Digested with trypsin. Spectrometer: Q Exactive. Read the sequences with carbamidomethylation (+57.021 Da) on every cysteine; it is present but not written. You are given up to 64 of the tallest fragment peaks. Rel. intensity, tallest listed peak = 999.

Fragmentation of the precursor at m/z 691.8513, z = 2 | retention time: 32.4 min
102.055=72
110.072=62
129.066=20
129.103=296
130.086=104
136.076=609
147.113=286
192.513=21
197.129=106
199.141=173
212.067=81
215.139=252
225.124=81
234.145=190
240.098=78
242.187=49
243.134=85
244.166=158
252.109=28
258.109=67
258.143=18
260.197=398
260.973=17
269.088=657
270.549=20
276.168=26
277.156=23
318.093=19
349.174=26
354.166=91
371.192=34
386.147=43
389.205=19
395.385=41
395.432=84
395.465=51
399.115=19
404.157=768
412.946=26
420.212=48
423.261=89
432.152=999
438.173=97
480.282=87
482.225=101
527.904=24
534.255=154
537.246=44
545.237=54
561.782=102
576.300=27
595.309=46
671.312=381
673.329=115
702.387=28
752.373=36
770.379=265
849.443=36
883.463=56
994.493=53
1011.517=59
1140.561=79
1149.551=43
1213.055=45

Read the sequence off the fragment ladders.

Given a precursor m/z of 691.8513 and a charge of 2+, the neutral mass equals 1381.688 Da.

The y series goes from the C-terminus, and its starting value is water plus a proton (19.018):
y1 147.113: +128.095 = K
y2 234.145: +87.032 = S
y3 349.174: +115.029 = D
y4 420.212: +71.038 = A
y5 534.255: +114.043 = N
y6 671.312: +137.057 = H
y7 770.379: +99.067 = V
y8 883.463: +113.084 = L/I
y9 1011.517: +128.054 = Q
y10 1140.561: +129.044 = E
Whole peptide (MH+) minus the last y ion: 242.13 = a gap (could be E + L/I, or K + N, in either order)

Reading the b ions from the N-terminus, with a proton (1.007) as the start:
b2 243.134: +242.127 = a gap (could be E + L/I, or K + N, in either order)
b? 849.443: +606.309 = a gap, left open
b? 1149.551: +300.108 = a gap (could be H + Y, or N + W, in either order)
Spacing between the final b ion and MH+ minus water: 215.13 = a gap (could be K + S, in either order)

Sequence with mass gaps: [242.127 Da]EQLVHNADSK. L = Leu or Ile.

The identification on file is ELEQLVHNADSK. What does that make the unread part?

Gap 242.127 -> EL (242.127)
Its calculated mass is 1381.684 Da, and the precursor gives 1381.688.

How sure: confident, 99%
Matched peaks:
  147.113 y1
  234.145 y2
  349.174 y3
  420.212 y4
  534.255 y5
  671.312 y6
  770.379 y7
  883.463 y8
  1011.517 y9
  1140.561 y10
  243.134 b2
  849.443 b7
  1149.551 b10
  129.103 y1-H2O
  130.086 y1-NH3
  752.373 y7-H2O
  994.493 y9-NH3
  561.782 y10-H2O++
  225.124 b2-H2O
  354.166 b3-H2O
  482.225 b4-H2O
  595.309 b5-H2O
  102.055 a1
  215.139 a2
  371.192 internal LEQ
  438.173 internal HNAD
  110.072 immonium H